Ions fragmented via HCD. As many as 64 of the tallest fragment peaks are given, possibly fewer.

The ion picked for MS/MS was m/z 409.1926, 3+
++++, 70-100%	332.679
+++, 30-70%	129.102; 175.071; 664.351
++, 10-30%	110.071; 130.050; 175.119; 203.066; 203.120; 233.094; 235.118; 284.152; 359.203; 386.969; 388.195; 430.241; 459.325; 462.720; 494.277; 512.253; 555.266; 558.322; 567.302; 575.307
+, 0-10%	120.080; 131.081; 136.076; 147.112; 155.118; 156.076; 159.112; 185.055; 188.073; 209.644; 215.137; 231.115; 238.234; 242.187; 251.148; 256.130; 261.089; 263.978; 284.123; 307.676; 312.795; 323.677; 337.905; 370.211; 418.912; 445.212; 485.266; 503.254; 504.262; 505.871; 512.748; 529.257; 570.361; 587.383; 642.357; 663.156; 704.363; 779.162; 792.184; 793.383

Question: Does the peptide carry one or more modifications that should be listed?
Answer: No, none to report.

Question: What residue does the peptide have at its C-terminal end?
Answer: Arginine, written R.

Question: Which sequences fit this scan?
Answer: DSVMEPHAPSR
Estimated probability: 99%

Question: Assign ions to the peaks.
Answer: 175.119 [y_1], 359.203 [y_3], 430.241 [y_4], 567.302 [y_5], 284.152 [y_5²⁺], 664.351 [y_6], 332.679 [y_6²⁺], 462.720 [y_8²⁺], 512.253 [y_9²⁺], 203.066 [b_2], 323.677 [y_6-H2O²⁺], 388.195 [y_7-H2O²⁺], 503.254 [y_9-H2O²⁺], 185.055 [b_2-H2O], 284.123 [b_3-H2O], 175.071 [a_2], 203.120 [int(VM-CO)], 231.115 [int(VM)], 233.094 [int(ME-CO)], 235.118 [int(PH)], 256.130 [int(APS)], 261.089 [int(ME)], 110.071 [H immonium]

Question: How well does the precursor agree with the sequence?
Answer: A theoretical m/z of 409.1925 puts the error at +0.2 ppm.

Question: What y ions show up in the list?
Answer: y1, y3, y4, y5, y6, y8 and y9.

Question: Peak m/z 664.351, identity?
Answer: The ion y_6 gives the peak at m/z 664.351; it corresponds to the last 6 residues (PHAPSR), charge 1+.